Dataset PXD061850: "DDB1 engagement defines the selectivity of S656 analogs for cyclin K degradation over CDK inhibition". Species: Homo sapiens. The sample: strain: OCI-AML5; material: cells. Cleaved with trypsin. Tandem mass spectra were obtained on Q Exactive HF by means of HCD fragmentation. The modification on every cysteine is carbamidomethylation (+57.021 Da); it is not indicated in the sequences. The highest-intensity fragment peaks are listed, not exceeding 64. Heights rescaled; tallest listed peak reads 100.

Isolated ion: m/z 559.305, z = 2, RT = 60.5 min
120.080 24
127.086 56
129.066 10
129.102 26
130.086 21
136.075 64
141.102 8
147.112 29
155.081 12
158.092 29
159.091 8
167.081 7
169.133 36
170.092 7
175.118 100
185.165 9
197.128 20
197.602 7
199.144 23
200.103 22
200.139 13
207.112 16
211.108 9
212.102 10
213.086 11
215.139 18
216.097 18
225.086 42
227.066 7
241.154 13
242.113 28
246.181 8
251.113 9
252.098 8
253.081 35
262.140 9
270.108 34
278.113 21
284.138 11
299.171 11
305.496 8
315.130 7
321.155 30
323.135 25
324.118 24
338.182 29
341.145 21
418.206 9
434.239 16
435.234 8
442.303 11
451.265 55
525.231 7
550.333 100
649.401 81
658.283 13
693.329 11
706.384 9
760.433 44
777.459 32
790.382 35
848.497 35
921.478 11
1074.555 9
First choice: [+26.0157]-QDAQVVLYR
Confidence in the match: moderate
Precursor neutral mass: 1116.595 Da
Interpreted peaks: 175.118 -> y1 +R; 338.182 -> y2 +Y; 451.265 -> y3 +L; 550.333 -> y4 +V; 649.401 -> y5 +V; 777.459 -> y6 +Q; 848.497 -> y7 +A; 155.081 -> b1 +[+26.0157]-Q; 270.108 -> b2 +D; 341.145 -> b3 +A; 158.092 -> y1-NH3; 321.155 -> y2-NH3; 434.239 -> y3-NH3; 760.433 -> y6-NH3; 252.098 -> b2-H2O; 253.081 -> b2-NH3; 323.135 -> b3-H2O; 324.118 -> b3-NH3; 127.086 -> a1; 242.113 -> a2; 199.144 -> int(VV); 200.103 -> int(AQ); 299.171 -> int(AQV); 315.130 -> int(DAQ); 136.075 -> immonium Y